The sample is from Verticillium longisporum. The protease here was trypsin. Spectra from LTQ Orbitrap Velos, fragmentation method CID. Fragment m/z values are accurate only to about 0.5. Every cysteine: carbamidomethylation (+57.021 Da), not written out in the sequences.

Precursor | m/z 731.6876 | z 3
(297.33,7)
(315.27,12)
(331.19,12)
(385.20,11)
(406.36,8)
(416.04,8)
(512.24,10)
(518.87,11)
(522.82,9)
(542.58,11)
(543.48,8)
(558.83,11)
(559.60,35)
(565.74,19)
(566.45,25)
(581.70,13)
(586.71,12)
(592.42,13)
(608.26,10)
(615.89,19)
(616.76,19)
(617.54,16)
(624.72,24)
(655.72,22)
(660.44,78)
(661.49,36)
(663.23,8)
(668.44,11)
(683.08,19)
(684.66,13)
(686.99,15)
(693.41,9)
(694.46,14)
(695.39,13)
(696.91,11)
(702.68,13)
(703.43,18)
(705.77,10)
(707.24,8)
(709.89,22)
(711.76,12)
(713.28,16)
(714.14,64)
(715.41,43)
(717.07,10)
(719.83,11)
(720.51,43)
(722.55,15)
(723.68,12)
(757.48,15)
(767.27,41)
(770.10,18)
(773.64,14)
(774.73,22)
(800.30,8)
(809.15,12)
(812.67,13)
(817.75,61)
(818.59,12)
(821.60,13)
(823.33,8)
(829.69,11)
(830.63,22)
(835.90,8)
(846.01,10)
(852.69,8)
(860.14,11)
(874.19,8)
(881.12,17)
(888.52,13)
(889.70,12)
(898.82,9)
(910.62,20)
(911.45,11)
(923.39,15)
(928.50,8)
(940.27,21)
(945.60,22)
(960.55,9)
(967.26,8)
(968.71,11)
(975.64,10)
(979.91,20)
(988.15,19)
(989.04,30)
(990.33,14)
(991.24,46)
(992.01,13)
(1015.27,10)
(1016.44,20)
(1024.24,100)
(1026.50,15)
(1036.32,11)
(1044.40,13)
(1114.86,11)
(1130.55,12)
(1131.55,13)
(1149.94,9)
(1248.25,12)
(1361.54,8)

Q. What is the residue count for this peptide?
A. 21 residues long.

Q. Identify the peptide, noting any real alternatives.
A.
1) DQATSGSQCTLVDGITNNLAK [99%]

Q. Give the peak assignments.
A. b3-H2O (297.33); b3 (315.27); y3 (331.19); b10++ (518.87); y10++ (522.82); y5 (559.60); y6 (660.44); y6 13C (661.49); y13++ (709.89); b8-H2O (757.48); b15++ (767.27); y7 (773.64); y15++ (817.75); y8 (830.63); y16++ (846.01); y9-NH3 (928.50); y18++ (940.27); y9 (945.60); y19++ (975.64); b20++ (1024.24)

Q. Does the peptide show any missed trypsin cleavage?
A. The peptide contains none.

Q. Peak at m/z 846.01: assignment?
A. m/z 846.01: y16++, the last 16 residues (GSQCTLVDGITNNLAK), charge 2+.

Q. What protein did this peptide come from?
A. CBM1 domain-containing protein (BN1708_012184, A0A0G4LUU2), residues 97 to 117; it is shared, with other genes numbering 4.

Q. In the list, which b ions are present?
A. b3, b10, b15 and b20.